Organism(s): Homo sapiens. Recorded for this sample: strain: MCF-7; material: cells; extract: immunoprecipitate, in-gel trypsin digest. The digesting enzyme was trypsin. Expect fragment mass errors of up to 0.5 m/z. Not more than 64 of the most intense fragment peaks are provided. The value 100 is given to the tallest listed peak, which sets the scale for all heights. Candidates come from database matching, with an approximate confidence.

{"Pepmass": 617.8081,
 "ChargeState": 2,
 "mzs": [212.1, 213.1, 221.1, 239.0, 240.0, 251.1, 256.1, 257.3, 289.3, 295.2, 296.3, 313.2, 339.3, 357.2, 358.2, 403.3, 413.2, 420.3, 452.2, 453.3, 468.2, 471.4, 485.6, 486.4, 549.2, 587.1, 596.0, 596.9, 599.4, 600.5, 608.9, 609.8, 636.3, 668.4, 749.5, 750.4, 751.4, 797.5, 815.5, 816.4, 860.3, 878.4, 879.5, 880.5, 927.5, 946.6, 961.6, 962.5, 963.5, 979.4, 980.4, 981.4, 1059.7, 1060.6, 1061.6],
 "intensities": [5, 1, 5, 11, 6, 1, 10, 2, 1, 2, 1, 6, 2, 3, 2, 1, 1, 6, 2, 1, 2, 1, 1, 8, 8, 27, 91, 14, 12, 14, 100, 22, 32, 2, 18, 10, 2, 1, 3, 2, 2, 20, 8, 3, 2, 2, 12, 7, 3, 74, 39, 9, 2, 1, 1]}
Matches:
1. [Delta:H(2)C(2)]-TKTEISEMNR (leaning)
Neutral mass: 1233.602 Da
Marked peaks:
b_2-NH3 239.0
b_2 256.1
b_3 357.2
y_3 420.3
b_4 486.4
y_4 549.2
b_5 599.4
precursor-H2O++ 608.9
y_5 636.3
y_6 749.5
y_6 isotope 750.4
b_7 815.5
y_7 878.4
y_7 isotope 879.5
y_8 979.4
y_8 isotope 980.4